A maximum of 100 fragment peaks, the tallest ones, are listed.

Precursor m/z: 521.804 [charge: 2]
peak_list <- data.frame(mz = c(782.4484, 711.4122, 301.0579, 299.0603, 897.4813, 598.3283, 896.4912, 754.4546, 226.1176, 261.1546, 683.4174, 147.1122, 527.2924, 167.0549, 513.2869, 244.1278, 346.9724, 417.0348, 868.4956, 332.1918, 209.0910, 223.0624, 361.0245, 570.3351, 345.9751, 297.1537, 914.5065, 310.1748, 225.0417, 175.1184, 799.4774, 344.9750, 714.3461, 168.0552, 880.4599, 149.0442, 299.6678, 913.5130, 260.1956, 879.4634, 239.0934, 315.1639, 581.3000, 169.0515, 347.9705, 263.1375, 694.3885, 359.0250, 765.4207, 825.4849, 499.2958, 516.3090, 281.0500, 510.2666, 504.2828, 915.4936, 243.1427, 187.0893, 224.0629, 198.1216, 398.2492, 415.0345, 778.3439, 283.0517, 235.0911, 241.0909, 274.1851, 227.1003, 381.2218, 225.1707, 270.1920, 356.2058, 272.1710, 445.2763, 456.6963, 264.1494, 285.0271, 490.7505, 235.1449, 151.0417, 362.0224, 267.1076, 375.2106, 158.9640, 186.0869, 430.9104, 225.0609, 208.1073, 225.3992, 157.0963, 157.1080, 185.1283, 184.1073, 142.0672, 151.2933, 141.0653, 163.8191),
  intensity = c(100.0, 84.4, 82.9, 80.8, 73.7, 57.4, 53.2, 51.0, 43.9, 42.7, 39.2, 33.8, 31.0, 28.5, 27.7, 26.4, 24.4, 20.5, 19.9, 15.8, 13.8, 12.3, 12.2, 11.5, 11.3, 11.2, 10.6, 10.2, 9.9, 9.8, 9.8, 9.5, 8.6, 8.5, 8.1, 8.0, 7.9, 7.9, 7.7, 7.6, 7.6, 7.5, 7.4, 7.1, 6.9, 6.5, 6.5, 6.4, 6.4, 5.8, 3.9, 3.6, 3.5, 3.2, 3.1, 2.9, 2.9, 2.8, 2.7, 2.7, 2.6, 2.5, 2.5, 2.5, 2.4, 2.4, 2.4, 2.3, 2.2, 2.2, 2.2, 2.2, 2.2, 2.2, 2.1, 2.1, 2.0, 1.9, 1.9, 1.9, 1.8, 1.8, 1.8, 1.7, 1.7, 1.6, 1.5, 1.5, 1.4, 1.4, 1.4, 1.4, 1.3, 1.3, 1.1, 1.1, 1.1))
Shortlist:
1. RLQEALANK, 0.99
PTMs: none
Molecular formula: C44H79N15O14
Calculated mass: 1041.5931 Da
Explained intensity: 52%
Organism: Rattus norvegicus
Precursor neutral mass: 1041.593 Da
Order not shown by the fragments: R1-L2
Ions assigned:
- y1, 147.1122
- int AL, 185.1283
- int AN, 186.0869
- y2-H2O, 243.1427
- y2-NH3, 244.1278
- y2, 261.1546
- b4++, 264.1494
- b2, 270.1920
- b5++, 299.6678
- y3-NH3, 315.1639
- y3, 332.1918
- b6++, 356.2058
- b3-NH3, 381.2218
- b3, 398.2492
- y4, 445.2763
- a4, 499.2958
- b4-NH3, 510.2666
- p-NH3++, 513.2869
- y5, 516.3090
- b4, 527.2924
- a5, 570.3351
- b5-NH3, 581.3000
- b5, 598.3283
- a6, 683.4174
- b6-NH3, 694.3885
- b6, 711.4122
- a7, 754.4546
- b7-NH3, 765.4207
- b7, 782.4484
- a8, 868.4956
- b8-NH3, 879.4634
- b8-NH3 isotope, 880.4599
- b8, 896.4912

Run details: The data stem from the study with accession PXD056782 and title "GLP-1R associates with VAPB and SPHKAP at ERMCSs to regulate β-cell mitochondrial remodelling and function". The specimen is from Rattus norvegicus. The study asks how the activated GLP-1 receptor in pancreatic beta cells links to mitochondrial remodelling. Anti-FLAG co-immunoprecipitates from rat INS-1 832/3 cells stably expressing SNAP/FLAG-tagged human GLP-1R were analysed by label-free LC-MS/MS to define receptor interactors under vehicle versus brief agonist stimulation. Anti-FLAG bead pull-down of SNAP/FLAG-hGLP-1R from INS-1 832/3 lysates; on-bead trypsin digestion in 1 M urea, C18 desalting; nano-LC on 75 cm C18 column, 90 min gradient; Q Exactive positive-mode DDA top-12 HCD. Sample details: material: beta cell line (insulinoma cells); extract: anti-FLAG co-immunoprecipitate, on-bead tryptic digest. Digestion of the proteins employed trypsin. Instrument: Q Exactive; fragmentation: HCD.